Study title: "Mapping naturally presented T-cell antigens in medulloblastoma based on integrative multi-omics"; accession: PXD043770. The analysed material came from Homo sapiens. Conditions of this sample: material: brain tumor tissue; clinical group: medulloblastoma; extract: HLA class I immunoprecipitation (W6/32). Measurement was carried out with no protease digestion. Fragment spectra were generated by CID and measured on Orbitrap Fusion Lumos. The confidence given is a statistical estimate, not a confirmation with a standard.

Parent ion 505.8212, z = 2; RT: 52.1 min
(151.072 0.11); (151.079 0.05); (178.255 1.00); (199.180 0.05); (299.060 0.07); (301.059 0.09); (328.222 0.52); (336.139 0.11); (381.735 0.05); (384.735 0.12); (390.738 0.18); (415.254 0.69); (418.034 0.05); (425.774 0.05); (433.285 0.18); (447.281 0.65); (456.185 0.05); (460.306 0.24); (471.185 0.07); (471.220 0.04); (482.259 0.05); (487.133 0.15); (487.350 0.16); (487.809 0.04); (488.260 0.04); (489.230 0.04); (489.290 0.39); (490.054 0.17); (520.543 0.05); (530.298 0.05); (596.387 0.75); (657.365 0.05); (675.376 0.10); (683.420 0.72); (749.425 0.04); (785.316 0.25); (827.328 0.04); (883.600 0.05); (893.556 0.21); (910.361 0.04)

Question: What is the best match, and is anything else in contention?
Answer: RQLVVSPLV [0.98]

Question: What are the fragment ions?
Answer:
328.222  y3+
415.254  y4+
596.387  b5+
683.420  b6+
390.738  b7++
893.556  b8+
447.281  b8++
381.735  b7-H2O++

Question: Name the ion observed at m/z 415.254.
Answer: m/z 415.254, ion y4+, the last 4 residues (SPLV), charge 1+.

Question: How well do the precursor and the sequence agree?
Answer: The calculated value is m/z 505.8215, and the resulting error is -0.6 ppm.